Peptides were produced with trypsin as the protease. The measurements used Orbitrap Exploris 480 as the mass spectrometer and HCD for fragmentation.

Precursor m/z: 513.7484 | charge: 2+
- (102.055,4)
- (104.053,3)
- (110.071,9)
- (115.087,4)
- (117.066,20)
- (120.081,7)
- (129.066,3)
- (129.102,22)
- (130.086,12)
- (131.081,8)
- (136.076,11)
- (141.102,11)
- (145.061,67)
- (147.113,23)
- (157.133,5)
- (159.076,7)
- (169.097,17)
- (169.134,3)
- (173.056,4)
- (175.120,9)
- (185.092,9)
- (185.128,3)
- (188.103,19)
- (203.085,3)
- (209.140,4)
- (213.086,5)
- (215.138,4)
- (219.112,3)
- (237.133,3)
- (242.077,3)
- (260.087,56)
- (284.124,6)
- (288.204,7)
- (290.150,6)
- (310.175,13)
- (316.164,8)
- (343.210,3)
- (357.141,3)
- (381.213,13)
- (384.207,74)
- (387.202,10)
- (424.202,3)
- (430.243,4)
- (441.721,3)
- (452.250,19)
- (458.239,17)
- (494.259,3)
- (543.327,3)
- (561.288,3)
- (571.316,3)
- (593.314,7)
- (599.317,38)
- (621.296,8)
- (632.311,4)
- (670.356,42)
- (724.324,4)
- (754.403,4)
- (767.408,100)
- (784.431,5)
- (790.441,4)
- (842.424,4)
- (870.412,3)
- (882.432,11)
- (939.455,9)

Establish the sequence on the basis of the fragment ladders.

Precursor m/z = 513.7484, charge = 2+, neutral mass = 1025.482 Da.

Take water plus a proton (19.018) as the start and read the y series from the C-terminus:
y1 147.113: +128.095 = K
y2 310.175: +163.062 = Y
y3 381.213: +71.038 = A
y4 452.250: +71.037 = A
y5 599.317: +147.067 = F
y6 670.356: +71.039 = A
y7 767.408: +97.052 = P
y8 882.432: +115.024 = D
y9 939.455: +57.023 = G
Step from the final y ion to the whole peptide (MH+): 87.03 = S

b-ion ladder, read starting at the N-terminus, from a single proton (1.007):
b2 145.061: +144.054 = a gap that may be G + S (this step gives no order)
b3 260.087: +115.026 = D
b4 357.141: +97.054 = P

Answer: the peptide is SGDPAFAAYK, with calculated mass 1025.482 Da.

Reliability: very high, 99%
Identified fragments:
117.066	a2
120.081	imm(F)
129.102	y1-H2O
130.086	y1-NH3
136.076	imm(Y)
141.102	int. PA-CO
145.061	b2
147.113	y1
169.097	int. PA
173.056	int. GD
185.092	int. DP-CO
213.086	int. DP
219.112	int. AF
242.077	b3-H2O
260.087	b3
284.124	int. DPA
290.150	int. AFA
310.175	y2
316.164	int. PAF
357.141	b4
381.213	y3
384.207	y7^2
387.202	int. PAFA
441.721	y8^2
452.250	y4
458.239	int. PAFAA
599.317	y5
670.356	y6
767.408	y7
882.432	y8
939.455	y9